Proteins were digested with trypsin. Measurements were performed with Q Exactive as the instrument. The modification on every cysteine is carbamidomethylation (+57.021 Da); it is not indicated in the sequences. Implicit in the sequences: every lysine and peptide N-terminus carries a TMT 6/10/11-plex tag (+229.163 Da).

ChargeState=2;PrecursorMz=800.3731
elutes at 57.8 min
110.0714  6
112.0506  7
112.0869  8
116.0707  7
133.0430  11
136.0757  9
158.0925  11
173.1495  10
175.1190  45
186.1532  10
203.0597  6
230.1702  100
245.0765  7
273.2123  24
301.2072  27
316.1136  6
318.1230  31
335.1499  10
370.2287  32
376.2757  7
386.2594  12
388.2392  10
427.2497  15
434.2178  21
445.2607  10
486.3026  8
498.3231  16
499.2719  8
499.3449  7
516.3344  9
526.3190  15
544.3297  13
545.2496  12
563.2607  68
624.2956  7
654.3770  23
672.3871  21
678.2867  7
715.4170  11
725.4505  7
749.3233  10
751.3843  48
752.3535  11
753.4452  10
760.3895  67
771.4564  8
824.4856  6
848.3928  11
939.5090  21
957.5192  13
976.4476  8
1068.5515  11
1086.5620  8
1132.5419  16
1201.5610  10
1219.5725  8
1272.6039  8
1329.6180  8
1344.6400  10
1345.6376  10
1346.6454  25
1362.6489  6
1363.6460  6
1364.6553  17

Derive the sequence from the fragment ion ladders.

Precursor at m/z 800.3731 and 2+, hence neutral mass 1598.732 Da.

The y series is read from the C-terminus and starts from water plus a proton (19.018):
y1 175.1190: +156.1012 = R
y2 335.1499: +160.0309 = C(+57.02)
y3 434.2178: +99.0679 = V
y4 563.2607: +129.0429 = E
y5 678.2867: +115.0260 = D
y6 749.3233: +71.0366 = A
y7 848.3928: +99.0695 = V
y8 976.4476: +128.0548 = Q
y? 1132.5419: +156.0943 = a gap, perhaps R, or G + V
Last y ion to MH+: 467.20 = a gap, not read here

The b series goes from the N-terminus, and its starting value is a proton (1.007):
b1 301.2072: +300.1999 = A with the terminal +229.16
b? 624.2956: +323.0884 = a gap, perhaps C(+57.02) + Y
b? 752.3535: +128.0579 = Q

Given the precursor mass, the b ion at 301.2072 and the y ion at 1132.5419 break bonds that are 167.00 apart: S(+79.97)

The steps fix AS[Phospho](156.0943 Da)QVADEVCR, where a mass stands for residues that they leave open.

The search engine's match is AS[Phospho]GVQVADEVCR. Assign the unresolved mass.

156.0943 Da is GV, whose residues add up to 156.090.
Its calculated mass is 1598.733 Da, and the precursor gives 1598.732.

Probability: 0.99
Fragment assignments:
112.0869	imm(R-NH3)
133.0430	imm(C(cam))
158.0925	y1-NH3
175.1190	y1
230.1702	tag ion
245.0765	int DE
273.2123	a1
301.2072	b1
316.1136	int ADE
318.1230	y2-NH3
335.1499	y2
370.2287	b2-H3PO4
427.2497	b3-H3PO4
434.2178	y3
526.3190	b4-H3PO4
545.2496	y4-H2O
563.2607	y4
624.2956	b4
654.3770	b5-H3PO4
678.2867	y5
749.3233	y6
751.3843	precursor-H3PO4++
752.3535	b5
753.4452	b6-H3PO4
824.4856	b7-H3PO4
848.3928	y7
939.5090	b8-H3PO4
976.4476	y8
1068.5515	b9-H3PO4
1132.5419	y10
1201.5610	y11-H3PO4